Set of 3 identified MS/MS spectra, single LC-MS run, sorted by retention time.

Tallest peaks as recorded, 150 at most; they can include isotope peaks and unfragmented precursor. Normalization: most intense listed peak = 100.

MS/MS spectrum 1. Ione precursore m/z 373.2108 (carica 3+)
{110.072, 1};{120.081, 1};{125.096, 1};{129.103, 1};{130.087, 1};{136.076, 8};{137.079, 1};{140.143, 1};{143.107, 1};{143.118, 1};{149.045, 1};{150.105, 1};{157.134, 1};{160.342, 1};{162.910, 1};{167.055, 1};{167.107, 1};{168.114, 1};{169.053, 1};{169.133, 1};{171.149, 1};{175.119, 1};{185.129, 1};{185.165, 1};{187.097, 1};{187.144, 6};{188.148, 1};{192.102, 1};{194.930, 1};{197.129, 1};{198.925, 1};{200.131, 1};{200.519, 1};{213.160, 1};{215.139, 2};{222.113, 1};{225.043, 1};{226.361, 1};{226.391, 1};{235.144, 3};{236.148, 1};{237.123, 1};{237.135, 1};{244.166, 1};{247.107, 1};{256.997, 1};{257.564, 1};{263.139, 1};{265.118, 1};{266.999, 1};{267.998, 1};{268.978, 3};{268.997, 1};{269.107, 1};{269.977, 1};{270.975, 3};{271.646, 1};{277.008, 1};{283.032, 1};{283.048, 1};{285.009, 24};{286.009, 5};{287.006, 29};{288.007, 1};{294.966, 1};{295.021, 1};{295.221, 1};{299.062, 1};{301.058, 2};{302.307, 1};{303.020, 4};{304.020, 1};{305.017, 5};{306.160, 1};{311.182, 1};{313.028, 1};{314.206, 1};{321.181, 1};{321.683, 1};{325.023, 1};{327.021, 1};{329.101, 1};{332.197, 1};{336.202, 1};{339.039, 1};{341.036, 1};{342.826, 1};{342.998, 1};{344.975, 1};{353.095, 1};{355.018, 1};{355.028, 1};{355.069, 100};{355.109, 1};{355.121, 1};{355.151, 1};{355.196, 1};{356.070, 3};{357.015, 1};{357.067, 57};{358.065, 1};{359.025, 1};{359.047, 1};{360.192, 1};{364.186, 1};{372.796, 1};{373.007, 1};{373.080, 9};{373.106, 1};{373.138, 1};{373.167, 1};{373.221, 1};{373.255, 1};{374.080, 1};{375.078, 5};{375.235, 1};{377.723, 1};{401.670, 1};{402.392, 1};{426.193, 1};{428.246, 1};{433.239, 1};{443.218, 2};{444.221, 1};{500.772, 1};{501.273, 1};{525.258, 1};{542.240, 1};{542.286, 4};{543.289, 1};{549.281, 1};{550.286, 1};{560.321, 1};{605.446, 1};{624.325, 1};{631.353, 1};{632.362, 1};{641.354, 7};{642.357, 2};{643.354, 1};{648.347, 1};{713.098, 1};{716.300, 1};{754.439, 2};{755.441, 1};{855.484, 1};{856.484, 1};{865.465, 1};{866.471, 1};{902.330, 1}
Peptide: VYTIVVHMR - 90%
Fragment matches:
Imm-Y 136.076
y5 641.354
y4 542.286
a2 235.144
y3 443.218
y5 13C 642.357
y6 754.439
y1 175.119
y4 13C 543.289
y5^2+ 321.181
y2 306.160
y4^2+ 271.646
y3^2+ 222.113
y6^2+ 377.723
y7 855.484
y6 13C 755.441
Imm-H 110.072
y3-NH3 426.193
Imm-Y 13C 137.079
y8-H2O^2+ 500.772
b2 263.139
y3 13C 444.221
y5-NH3 624.325
y5 13C2 643.354
a2 13C 236.148
y7^2+ 428.246
y4-NH3 525.258
b3 364.186
y7 13C 856.484
y5^2+ 13C 321.683
y8-H2O^2+ 13C 501.273

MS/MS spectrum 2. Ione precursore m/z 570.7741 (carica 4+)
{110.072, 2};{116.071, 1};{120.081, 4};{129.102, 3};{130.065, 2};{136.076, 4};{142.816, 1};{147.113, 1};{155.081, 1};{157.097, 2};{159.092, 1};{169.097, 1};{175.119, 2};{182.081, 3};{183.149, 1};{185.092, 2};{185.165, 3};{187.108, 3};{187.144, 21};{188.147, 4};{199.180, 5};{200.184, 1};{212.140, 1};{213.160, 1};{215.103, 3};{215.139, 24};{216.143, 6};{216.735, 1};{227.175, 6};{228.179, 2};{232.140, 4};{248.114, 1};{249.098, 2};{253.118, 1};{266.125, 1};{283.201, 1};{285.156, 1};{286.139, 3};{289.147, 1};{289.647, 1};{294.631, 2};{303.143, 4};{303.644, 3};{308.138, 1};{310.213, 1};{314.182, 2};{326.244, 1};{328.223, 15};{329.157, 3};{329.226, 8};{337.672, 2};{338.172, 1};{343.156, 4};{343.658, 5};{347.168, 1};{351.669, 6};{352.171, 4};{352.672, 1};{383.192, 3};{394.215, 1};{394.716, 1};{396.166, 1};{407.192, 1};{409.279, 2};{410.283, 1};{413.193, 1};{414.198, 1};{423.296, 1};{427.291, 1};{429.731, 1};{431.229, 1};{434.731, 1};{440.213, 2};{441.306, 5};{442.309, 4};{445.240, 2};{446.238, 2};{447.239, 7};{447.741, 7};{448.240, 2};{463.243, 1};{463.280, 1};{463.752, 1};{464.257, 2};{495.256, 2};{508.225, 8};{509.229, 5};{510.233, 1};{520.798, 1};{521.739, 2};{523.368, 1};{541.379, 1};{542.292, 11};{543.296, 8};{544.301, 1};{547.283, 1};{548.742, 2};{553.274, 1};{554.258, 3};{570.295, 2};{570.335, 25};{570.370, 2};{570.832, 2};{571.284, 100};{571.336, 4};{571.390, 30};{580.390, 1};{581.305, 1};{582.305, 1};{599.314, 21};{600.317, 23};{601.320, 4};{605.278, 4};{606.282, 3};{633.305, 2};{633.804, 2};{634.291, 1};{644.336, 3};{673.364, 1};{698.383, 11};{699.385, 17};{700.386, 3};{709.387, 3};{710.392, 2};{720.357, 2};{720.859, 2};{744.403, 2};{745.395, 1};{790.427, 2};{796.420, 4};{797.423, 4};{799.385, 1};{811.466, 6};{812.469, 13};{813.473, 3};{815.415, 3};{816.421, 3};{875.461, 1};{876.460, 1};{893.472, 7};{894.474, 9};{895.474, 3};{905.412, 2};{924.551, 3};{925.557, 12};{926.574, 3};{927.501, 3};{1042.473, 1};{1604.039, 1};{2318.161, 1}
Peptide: QHFWNQGVQIHC[Carbamidomethyl]TPTVDGR - 90%
Fragment matches:
y2 232.140
Imm-F 120.081
y6 644.336
y3-H2O 329.157
b9-H2O^2+ 554.258
Imm-H 110.072
y13^2+ 720.357
y1 175.119
y8 905.412
y4 446.238
y9^2+ 521.739
y11-H2O^2+ 633.305
b2-NH3 249.098
y11-H2O^2+ 13C 633.804
y13^2+ 13C 720.859
y9 1042.473
y5 547.283
y3 347.168
b3 413.193
Imm-W 159.092
b3-NH3 396.166
b2 266.125
b2-H2O 248.114
Likely interfering peptide: TIILVGPPGSGK, charge 2, m/z 569.84; its peaks: y1 147.113, b2 215.139, b3 328.223, b4 441.306, y5 445.240, y6 542.292, y7 599.314, y8 698.383, y9 811.466, y10 924.551

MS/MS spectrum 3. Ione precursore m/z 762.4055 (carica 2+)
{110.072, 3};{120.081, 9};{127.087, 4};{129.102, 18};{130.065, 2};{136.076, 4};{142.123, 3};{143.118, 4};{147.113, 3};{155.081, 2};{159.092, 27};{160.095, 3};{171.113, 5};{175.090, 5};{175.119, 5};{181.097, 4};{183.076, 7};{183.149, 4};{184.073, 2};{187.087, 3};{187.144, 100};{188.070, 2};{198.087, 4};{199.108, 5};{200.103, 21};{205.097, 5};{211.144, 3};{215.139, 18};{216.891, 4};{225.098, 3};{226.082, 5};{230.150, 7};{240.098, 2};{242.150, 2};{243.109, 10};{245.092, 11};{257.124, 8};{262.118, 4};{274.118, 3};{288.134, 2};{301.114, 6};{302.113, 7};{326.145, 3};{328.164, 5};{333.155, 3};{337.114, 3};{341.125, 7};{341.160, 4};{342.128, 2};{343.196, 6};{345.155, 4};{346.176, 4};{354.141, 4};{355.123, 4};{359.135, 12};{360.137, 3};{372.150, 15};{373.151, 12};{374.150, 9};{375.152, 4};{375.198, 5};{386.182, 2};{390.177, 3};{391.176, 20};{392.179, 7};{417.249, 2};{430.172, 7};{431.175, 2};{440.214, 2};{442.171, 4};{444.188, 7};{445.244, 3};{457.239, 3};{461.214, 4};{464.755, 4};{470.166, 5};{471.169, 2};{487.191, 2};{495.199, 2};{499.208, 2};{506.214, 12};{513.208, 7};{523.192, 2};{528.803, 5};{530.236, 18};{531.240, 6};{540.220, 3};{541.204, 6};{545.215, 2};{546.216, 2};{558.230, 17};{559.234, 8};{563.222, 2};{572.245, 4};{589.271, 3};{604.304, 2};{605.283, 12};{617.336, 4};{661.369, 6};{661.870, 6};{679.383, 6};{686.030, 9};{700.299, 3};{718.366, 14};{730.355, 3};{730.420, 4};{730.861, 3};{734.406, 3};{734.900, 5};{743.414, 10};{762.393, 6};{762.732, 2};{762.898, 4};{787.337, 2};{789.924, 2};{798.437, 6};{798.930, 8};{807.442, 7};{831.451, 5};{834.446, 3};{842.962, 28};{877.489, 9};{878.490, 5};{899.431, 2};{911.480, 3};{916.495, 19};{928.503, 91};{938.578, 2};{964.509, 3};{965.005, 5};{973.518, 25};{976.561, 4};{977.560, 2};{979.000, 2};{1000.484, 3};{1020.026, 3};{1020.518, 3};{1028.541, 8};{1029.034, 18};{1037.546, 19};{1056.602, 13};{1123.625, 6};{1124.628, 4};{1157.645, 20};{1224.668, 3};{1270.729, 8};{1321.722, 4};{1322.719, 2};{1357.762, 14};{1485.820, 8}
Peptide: AMPTFVFLK[GG]GGNK - 90%
Fragment matches:
y1-H2O 129.102
y12-NH3^2+ 718.366
y7 877.489
Imm-F 120.081
y11^2+ 661.369
y11^2+ 13C 661.870
y9 1123.625
a2 175.090
y4 375.198
y7 13C 878.490
y8 976.561
y11 1321.722
y5 617.336
y6 730.420
y9 13C 1124.628
y10 1224.668
y1 147.113
y11 13C 1322.719
y8 13C 977.560

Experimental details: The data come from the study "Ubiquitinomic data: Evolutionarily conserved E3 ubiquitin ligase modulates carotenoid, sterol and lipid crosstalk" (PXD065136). Organism(s): Phaffia rhodozyma. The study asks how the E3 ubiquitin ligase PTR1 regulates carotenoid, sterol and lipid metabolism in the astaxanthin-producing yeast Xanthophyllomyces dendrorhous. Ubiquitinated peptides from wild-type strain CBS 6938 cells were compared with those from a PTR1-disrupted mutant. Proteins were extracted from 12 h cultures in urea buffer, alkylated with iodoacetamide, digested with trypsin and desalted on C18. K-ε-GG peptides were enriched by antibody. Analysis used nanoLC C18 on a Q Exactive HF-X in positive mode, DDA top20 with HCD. Experimental condition: strain: CBS 6938; genotype: wild type; material: cells; time: 12 h culture; extract: K-ε-GG ubiquitin remnant peptide enrichment. Digestion enzyme: trypsin. Instrument: Q Exactive HF-X, HCD.